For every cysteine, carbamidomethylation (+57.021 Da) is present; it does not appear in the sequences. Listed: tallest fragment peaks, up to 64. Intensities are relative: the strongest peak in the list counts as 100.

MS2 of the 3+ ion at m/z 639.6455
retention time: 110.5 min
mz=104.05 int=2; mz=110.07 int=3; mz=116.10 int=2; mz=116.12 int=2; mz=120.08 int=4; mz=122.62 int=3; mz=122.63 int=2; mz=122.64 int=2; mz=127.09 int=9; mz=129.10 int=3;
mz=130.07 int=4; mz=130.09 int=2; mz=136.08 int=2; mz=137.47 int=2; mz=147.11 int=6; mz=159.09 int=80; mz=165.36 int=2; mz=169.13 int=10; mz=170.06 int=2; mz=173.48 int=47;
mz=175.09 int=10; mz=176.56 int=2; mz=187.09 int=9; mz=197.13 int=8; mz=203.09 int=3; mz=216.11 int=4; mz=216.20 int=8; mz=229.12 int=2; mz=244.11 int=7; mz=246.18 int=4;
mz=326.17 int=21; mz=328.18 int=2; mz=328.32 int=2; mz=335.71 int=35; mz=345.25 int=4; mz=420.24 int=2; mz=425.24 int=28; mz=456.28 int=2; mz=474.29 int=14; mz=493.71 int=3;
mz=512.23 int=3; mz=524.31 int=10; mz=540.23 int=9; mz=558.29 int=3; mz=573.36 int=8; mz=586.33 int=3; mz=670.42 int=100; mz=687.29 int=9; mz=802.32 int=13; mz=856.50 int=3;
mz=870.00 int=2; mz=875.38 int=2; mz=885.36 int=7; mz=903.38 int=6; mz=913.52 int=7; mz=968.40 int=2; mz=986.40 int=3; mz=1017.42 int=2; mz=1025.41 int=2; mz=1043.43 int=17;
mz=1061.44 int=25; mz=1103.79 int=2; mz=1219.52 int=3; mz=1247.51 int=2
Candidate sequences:
1. AMEAHFDTTGWPVEVVK	0.99
Theoretical neutral mass: 1915.9138 Da
Intensity explained: 80%
Species: Nitratidesulfovibrio vulgaris
Labelled peaks: [(147.11, "y1"), (246.18, "y2"), (345.25, "y3"), (474.29, "y4"), (573.36, "y5"), (670.42, "y6"), (335.71, "y6^2"), (856.50, "y7"), (913.52, "y8"), (203.09, "b2"), (540.23, "b5"), (687.29, "b6"), (802.32, "b7"), (903.38, "b8"), (1061.44, "b10"), (1247.51, "b11"), (129.10, "y1-H2O"), (130.09, "y1-NH3"), (456.28, "y4-H2O"), (420.24, "y7-NH3^2"), (885.36, "b8-H2O"), (986.40, "b9-H2O"), (493.71, "b9-H2O^2"), (1043.43, "b10-H2O"), (175.09, "a2"), (512.23, "a5"), (875.38, "a8"), (1219.52, "a11"), (169.13, "int(PV-CO)"), (197.13, "int(PV)"), (216.11, "int(GW-CO)"), (229.12, "int(VE)"), (244.11, "int(GW)"), (326.17, "int(PVE)"), (425.24, "int(PVEV)"), (524.31, "int(PVEVV)"), (104.05, "imm(M)"), (110.07, "imm(H)"), (120.08, "imm(F)"), (159.09, "imm(W)")]

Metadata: The specimen is from Nitratidesulfovibrio vulgaris str. Hildenborough. Sample conditions: strain: Hildenborough DSM 644; material: whole cell pellet; treatment: no sulfamethoxazole; dose: 0 µM; medium: hydrogen, acetate, sulfate; time: day 31, late stationary phase; extract: tryptic digest of crude extract. enzyme=trypsin. Which instrument and fragmentation? Orbitrap Fusion and HCD.